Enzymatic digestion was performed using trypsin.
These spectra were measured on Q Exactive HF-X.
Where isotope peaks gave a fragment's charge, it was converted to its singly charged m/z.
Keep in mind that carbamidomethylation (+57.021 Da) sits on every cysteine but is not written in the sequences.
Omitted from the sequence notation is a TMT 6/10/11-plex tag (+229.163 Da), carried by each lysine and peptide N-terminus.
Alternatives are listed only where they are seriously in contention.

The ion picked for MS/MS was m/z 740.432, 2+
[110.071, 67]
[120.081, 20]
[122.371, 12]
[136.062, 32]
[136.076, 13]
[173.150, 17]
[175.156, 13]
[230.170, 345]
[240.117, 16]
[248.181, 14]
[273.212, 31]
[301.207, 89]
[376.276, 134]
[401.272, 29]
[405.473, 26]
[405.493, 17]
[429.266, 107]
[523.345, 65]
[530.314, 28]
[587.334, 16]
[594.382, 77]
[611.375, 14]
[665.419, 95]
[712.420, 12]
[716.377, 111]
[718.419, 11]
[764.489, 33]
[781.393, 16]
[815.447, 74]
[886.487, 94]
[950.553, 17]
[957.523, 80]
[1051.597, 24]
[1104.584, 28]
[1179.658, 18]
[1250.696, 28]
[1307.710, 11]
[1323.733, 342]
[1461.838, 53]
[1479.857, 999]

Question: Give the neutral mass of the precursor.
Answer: Multiplying (m/z − 1.00728) by 2 gives a neutral mass of 1478.849 Da.

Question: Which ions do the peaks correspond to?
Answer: 376.276 (y1 +K), 523.345 (y2 +F), 594.382 (y3 +A), 665.419 (y4 +A), 764.489 (y5 +V), 950.553 (y7 +GE), 1051.597 (y8 +T), 1179.658 (y9 +Q), 301.207 (b1 +A), 429.266 (b2 +Q), 530.314 (b3 +T), 587.334 (b4 +G), 716.377 (b5 +E), 815.447 (b6 +V), 886.487 (b7 +A), 957.523 (b8 +A), 1104.584 (b9 +F), 273.212 (a1), 401.272 (a2), 1479.857 (p), 120.081 (imm F), 230.170 (tag ion)

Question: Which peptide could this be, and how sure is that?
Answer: AQTGEVAAFK
Assignment confidence: 99%